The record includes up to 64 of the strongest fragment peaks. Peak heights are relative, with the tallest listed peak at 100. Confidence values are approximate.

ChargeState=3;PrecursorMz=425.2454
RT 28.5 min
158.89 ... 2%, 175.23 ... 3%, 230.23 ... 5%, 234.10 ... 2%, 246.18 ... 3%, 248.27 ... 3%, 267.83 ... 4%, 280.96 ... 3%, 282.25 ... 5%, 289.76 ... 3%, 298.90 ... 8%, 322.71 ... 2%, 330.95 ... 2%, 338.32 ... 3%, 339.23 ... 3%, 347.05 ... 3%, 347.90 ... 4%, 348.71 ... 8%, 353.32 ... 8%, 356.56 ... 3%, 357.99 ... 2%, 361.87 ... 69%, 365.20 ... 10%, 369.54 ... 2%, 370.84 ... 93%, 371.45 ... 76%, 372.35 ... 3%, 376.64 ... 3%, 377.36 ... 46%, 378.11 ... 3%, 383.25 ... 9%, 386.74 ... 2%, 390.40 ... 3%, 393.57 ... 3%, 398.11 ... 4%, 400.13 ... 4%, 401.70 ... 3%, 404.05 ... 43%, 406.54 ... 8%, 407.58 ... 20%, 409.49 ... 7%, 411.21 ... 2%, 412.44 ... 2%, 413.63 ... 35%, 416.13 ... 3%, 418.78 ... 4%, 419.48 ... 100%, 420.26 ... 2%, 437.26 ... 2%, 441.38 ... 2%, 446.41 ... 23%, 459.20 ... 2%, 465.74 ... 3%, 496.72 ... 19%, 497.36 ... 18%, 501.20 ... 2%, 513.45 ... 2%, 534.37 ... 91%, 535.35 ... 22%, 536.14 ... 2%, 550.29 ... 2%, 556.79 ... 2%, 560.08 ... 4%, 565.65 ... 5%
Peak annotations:
y1 +R	175.23
y4 +PYV	534.37
y5²⁺ +K(tmt)	446.41
y6²⁺ +T	496.72
y7³⁺ +H	377.36
y8³⁺ +S	406.54
b3 +GSH	282.25
b4 +T	383.25
b5²⁺ +K(tmt)	370.84
b4-H2O	365.20
y4 M+1	535.35
Best match: GSHTK(tmt)PYVR
Confidence in the match: near certain
Modifications: a TMT 6/10/11-plex tag on K5
Error: +0.2 ppm
Share of listed intensity explained: 39%
Bonds covered: 6 of 8
Protein's organism: Paratrimastix pyriformis
Neutral mass: 1272.714 Da
Order not shown by the fragments: P6-V8

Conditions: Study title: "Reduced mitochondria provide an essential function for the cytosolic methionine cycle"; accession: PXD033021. The material is from Paratrimastix pyriformis. Conditions of this sample: material: cells; tmt channels: differential centrifugation subcellular fractions (LOPIT). Protease used: trypsin. Tandem mass spectra were obtained on Orbitrap Fusion by means of CID fragmentation. Fragments were measured at unit resolution, so match them within 0.5 m/z.